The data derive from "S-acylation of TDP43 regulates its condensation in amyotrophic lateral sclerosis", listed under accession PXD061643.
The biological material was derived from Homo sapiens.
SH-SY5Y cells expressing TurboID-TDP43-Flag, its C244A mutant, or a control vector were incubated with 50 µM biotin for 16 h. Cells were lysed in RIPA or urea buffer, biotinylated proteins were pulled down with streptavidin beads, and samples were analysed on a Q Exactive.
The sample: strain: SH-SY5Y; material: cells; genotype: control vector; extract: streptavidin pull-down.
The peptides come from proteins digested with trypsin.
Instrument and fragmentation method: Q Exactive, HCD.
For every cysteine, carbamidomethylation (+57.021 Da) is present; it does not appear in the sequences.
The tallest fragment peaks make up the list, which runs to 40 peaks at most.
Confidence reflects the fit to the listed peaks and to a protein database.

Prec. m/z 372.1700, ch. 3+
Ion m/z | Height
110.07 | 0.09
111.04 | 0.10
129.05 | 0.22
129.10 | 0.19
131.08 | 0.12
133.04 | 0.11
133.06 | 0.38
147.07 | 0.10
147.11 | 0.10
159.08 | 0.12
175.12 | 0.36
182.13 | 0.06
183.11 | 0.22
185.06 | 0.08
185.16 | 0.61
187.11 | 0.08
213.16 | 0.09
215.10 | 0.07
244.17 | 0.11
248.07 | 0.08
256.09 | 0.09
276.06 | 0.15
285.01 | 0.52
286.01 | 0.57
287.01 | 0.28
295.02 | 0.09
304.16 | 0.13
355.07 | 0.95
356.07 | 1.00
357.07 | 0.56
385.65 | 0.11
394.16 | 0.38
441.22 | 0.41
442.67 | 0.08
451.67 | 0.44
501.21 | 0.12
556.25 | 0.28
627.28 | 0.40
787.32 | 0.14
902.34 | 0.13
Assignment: LVDCADHER
Confidence in the match: 99%
Other candidates: none
Calculated mass: 1113.4873 Da | Precursor error: +0.8 ppm | Organism: Homo sapiens | Termini: one end was not made by the enzyme | Residues the ladder does not order: none
Matched peaks:
ion	m/z
y1	175.12
y2	304.16
y3	441.22
y4	556.25
y5	627.28
y6	787.32
y6++	394.16
y7	902.34
y7++	451.67
y8++	501.21
b2	213.16
y6-NH3++	385.65
y7-H2O++	442.67
a2	185.16
imm(H)	110.07
imm(C(cam))	133.04